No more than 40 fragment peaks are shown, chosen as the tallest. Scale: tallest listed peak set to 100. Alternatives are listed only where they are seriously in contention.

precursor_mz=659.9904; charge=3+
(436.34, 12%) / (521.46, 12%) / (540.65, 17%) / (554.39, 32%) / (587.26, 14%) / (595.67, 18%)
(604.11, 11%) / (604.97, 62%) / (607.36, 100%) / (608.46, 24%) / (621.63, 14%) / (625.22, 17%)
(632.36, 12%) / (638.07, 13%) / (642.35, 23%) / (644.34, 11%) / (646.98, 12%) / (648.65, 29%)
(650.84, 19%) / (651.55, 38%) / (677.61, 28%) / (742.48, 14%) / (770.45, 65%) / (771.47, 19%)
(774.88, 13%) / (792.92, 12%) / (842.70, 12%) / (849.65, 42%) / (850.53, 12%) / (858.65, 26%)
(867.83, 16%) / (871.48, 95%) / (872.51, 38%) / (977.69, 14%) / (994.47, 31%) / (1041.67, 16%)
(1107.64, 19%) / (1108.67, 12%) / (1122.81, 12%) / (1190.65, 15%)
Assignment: VYLNGNFEGITYPESFK
Certainty: 90%
Runners-up: none
PTMs: none
Chemical formula: C93H132N20O28
Theoretical neutral mass: 1976.9520 Da
Error: -1.3 ppm
Intensity explained: 67%
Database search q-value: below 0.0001
Precursor neutral mass: 1976.949 Da
Labelled peaks: y7++ at 436.34, y9++ at 521.46, b10++ at 554.39, b11++ at 604.97, y5+ at 607.36, y5+ 13C at 608.46, b6-NH3+ at 644.34, b12-H2O++ at 677.61, y6+ at 770.45, y6+ 13C at 771.47, y14-H2O++ at 792.92, y15-H2O++ at 849.65, y15++ at 858.65, y7+ at 871.48, y7+ 13C at 872.51, b9+ at 994.47, y9+ at 1041.67, b10+ at 1107.64, b10+ 13C at 1108.67, b11-H2O+ at 1190.65

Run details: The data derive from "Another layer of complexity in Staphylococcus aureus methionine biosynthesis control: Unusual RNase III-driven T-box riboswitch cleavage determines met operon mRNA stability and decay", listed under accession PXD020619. The sample material stems from Staphylococcus aureus subsp. aureus str. Newman. The sample: strain: Newman; material: cells; medium: chemically defined medium without methionine; treatment: methionine addition after methionine deprivation; dose: 10 mM methionine; time: 60 min after methionine addition; method: Orbitrap Elite, label-free. The sample was digested using trypsin. Fragmentation mode: CID. MS2 resolution: low (0.5 m/z tolerance).